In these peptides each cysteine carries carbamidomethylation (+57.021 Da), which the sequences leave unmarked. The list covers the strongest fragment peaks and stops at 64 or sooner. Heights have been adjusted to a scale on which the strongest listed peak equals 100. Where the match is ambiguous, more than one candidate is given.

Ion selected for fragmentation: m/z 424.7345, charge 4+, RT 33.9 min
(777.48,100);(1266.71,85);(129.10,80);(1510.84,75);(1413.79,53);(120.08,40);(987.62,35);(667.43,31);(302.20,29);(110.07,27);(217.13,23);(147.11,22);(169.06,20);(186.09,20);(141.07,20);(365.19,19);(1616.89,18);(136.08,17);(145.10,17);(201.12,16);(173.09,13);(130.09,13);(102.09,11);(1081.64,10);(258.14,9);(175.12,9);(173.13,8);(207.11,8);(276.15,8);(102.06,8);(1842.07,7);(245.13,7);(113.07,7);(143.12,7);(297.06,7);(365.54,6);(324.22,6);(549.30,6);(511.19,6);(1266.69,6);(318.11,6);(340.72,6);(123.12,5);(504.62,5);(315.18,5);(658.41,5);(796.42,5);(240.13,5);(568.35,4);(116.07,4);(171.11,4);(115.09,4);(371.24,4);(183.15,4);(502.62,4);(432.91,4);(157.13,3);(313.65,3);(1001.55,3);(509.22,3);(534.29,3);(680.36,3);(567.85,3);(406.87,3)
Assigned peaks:
| m/z | ion |
|---|---|
| 147.11 | y1 |
| 276.15 | y2 |
| 658.41 | y6 |
| 1081.64 | y10 |
| 1266.71 | y13 |
| 1413.79 | y14 |
| 1510.84 | y15 |
| 186.09 | b2 |
| 129.10 | y1-H2O |
| 130.09 | y1-NH3 |
| 258.14 | y2-H2O |
| 169.06 | b2-NH3 |
| 102.06 | imm(E) |
| 110.07 | imm(H) |
| 120.08 | imm(F) |
Sequences that fit:
- ANPFGGASHAKGIVLEK, strong
Modifications: none; Theoretical neutral mass: 1694.9104 Da; Bond coverage: 7 of 16; From protein: Small ribosomal subunit protein uS12 (Rps23, P62267); Protein's organism: Mus musculus

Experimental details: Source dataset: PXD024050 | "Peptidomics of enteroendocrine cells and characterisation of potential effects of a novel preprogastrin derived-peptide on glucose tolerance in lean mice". The sample analysed here came from Mus musculus. Peptides were generated by digestion with trypsin. The mass spectrometer was Q Exactive.